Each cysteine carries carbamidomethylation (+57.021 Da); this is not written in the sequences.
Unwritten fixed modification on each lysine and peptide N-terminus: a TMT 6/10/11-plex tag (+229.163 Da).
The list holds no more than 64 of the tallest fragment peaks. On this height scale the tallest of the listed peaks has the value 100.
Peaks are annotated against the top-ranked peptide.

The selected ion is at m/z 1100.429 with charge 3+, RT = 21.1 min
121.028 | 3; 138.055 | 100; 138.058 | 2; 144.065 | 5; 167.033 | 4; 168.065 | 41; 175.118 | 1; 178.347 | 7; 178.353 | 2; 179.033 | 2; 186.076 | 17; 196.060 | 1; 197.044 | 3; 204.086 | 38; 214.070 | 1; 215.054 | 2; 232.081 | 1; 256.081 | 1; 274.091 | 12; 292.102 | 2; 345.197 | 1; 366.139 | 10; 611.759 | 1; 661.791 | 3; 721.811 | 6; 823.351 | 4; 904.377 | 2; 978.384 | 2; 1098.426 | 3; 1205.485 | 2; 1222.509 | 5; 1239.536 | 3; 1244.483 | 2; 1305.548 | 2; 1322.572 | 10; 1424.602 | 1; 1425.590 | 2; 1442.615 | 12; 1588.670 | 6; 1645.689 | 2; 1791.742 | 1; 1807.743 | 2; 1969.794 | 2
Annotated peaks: 175.118: y1+; 345.197: b1+; 138.055: HexNAc fragment oxonium; 144.065: HexNAc fragment oxonium; 168.065: HexNAc-2H2O oxonium; 186.076: HexNAc-H2O oxonium; 204.086: HexNAc oxonium; 274.091: NeuAc-H2O oxonium; 292.102: NeuAc oxonium; 366.139: HexHexNAc oxonium; 721.811: Y1++; 823.351: Y2++; 904.377: Y3++; 1239.536: Y0+; 1442.615: Y1+; 1588.670: Y1+Fuc+; 1645.689: Y2+; 1791.742: Y2+Fuc+; 1807.743: Y3+; 1969.794: Y4+
Shortlist:
1. DACGN[Glycan:HexNAc4Hex5Fuc1NeuAc1]GTCR (very likely, 90%)
Theoretical neutral mass: 3298.2684 Da; Matched intensity: 81%; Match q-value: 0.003; Residues whose order the peaks leave open: A2-C8

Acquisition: Organisms in this study: Homo sapiens and Mus musculus. The sample: material: patient-derived xenograft tumor; clinical group: ER-positive breast cancer; fraction: 04. Digestion enzyme: trypsin. Spectra were recorded on LTQ Orbitrap using HCD fragmentation.